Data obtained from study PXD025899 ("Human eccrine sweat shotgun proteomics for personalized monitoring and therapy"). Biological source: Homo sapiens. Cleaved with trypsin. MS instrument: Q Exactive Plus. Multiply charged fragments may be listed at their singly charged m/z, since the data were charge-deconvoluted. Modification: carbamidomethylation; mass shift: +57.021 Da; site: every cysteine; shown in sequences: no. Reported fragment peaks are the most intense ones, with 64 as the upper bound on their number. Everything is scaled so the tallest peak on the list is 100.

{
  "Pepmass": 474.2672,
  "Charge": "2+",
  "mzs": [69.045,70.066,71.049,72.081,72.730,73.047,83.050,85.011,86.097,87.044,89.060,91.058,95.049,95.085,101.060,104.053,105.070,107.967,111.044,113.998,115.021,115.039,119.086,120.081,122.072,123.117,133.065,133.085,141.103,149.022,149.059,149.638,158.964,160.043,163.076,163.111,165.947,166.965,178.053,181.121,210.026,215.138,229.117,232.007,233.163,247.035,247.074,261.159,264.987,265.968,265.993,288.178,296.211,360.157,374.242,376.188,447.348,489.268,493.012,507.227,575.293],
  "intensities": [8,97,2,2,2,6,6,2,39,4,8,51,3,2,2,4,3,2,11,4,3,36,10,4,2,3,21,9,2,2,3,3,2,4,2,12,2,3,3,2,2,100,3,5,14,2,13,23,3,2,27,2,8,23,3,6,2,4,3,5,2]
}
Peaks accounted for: {"imm P": 70.07, "imm V": 72.08, "imm L/I": 86.10, "imm M": 104.05, "imm F": 120.08, "y2": 215.14, "internal DI": 229.12, "internal IF-CO": 233.16, "b2": 247.07, "internal IF": 261.16, "b3": 360.16, "internal IFL": 374.24, "internal DIF": 376.19, "internal DIFL": 489.27, "b4": 507.23}
Possible sequences:
  MDIFLLPV [0.85]
Elemental formula: C46H74N8O11S; Precursor mass error: +0.1 ppm; Intensity explained: 53%; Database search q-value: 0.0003; Taxon: Homo sapiens; Specificity: one end was not made by the enzyme